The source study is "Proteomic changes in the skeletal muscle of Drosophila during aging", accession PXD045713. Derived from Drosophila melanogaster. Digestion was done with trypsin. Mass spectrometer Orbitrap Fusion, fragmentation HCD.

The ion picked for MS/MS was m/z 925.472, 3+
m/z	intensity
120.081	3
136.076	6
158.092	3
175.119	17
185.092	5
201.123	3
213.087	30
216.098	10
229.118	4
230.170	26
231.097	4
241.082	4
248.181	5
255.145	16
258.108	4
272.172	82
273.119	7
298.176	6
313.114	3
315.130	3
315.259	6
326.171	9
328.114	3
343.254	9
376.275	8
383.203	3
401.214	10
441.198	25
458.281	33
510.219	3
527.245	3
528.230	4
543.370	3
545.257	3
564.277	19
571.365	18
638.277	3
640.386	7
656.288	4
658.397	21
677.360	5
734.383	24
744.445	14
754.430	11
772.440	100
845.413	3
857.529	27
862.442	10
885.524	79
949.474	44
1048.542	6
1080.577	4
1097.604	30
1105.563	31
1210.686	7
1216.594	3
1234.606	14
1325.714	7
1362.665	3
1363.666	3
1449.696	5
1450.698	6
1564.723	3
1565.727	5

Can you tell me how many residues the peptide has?
23 residues long.

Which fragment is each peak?
imm. Y (136.076), y1-NH3+ (158.092), y1+ (175.119), PD-CO internal (185.092), LS internal (201.123), PD internal (213.087), SQ internal (216.098), DL internal (229.118), intact tag (230.170), y2-NH3+ (255.145), QE internal (258.108), y2+ (272.172), SQG internal (273.119), QEG internal (315.130), a1+ (315.259), LPD internal (326.171), b1+ (343.254), y3-H2O+ (383.203), y3+ (401.214), PDID internal (441.198), b2+ (458.281), PDIDS internal (528.230), a3+ (543.370), y4+ (564.277), b3+ (571.365), b4-H2O+ (640.386), PDIDSQ internal (656.288), b4+ (658.397), y5+ (677.360), y6+ (734.383), a5+ (744.445), b5-H2O+ (754.430), b5+ (772.440), y7-NH3+ (845.413), a6+ (857.529), y7+ (862.442), b6+ (885.524), y8+ (949.474), y9+ (1048.542), b8-NH3+ (1080.577), b8+ (1097.604), y10+ (1105.563), b9+ (1210.686), y11+ (1234.606), b10+ (1325.714), y12+ (1362.665), y12+ iso1 (1363.666), y13+ (1449.696), y13+ iso1 (1450.698), y14+ (1564.723), y14+ iso1 (1565.727)

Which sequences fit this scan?
- [TMT6plex]-IDLSNLPDIDSQEGVSQGIYEPR (confident)

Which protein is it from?
Gamma-glutamylcyclotransferase (Dmel\CG4306, Q9VVP9), residues 107 to 129.

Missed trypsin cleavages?
There are none.

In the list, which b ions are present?
b1, b2, b3, b4, b5, b6, b8, b9 and b10.